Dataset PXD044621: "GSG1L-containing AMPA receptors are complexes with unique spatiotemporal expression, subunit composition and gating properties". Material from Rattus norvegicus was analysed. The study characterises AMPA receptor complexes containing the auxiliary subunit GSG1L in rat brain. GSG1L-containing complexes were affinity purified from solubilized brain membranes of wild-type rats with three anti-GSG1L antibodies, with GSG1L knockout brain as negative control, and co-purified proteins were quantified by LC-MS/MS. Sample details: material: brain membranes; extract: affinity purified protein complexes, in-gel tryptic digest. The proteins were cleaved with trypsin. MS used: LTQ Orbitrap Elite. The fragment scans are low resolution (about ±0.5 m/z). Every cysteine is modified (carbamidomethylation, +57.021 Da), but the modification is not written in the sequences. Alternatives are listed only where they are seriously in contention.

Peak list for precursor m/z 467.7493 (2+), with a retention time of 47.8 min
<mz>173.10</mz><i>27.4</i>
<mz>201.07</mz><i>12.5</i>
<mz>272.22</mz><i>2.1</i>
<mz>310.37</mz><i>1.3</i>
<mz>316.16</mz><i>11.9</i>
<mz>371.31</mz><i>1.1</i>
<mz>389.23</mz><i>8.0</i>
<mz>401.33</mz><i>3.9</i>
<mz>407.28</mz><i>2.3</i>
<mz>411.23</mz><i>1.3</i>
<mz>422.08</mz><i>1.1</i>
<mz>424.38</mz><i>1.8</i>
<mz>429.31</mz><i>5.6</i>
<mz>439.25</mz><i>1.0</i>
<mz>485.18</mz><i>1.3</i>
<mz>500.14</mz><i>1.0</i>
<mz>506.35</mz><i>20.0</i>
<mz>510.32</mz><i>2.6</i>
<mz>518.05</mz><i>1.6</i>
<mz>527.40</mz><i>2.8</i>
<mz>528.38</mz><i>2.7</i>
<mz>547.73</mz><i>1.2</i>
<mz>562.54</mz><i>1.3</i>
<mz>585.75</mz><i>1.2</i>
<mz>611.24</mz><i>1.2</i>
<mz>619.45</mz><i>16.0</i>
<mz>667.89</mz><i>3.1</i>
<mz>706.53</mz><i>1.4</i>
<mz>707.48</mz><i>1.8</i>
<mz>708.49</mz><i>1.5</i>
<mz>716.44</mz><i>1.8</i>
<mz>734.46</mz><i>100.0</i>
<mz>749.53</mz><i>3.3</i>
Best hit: SLDLVT(fo)MK [80%]
Matched peaks: y6 at 734.46 | a2 at 173.10 | y4 at 506.35 | y5 at 619.45 | b2 at 201.07 | b3 at 316.16 | y3-H2O at 389.23 | b4 at 429.31 | a4 at 401.33 | b5 at 528.38 | b5-H2O at 510.32 | y3 at 407.28